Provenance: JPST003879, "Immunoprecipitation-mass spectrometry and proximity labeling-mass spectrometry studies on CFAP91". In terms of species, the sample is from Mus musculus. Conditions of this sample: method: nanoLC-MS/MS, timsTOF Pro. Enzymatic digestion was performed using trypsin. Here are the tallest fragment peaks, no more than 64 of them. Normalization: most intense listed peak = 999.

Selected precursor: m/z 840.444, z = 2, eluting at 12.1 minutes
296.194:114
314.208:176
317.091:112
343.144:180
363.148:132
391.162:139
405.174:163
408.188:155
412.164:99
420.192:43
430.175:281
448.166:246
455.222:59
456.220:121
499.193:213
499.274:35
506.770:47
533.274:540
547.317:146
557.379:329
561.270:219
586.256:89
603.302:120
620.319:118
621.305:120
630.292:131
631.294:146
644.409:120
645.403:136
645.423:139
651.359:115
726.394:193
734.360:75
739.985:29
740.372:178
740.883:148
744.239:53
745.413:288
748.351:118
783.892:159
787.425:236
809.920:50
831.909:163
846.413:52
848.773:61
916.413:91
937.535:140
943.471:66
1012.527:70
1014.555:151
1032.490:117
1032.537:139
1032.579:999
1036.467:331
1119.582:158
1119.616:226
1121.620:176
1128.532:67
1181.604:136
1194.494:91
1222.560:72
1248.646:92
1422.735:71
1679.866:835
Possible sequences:
1. LSC(+57.02)SLSPQYSVAIVR (confident)
Modifications: carbamidomethylation on C3
Chemical formula: C73H122N20O23S
Calculated mass: 1678.8712 Da
Bonds covered: 7 of 14
Measured neutral mass: 1678.873 Da
Order not shown by the fragments: C3-L5, P7-Y9, A12-R15
Annotated peaks: 343.144: b3-H2O, 430.175: b4-H2O, 533.274: a5, 557.379: y5, 561.270: b5, 630.292: b6-H2O, 644.409: y6, 651.359: y12-H2O 2+, 740.372: y13 2+, 783.892: y14 2+, 1014.555: y9-H2O, 1032.579: y9, 1036.467: b9, 1119.616: y10, 1222.560: b11, 1679.866: prec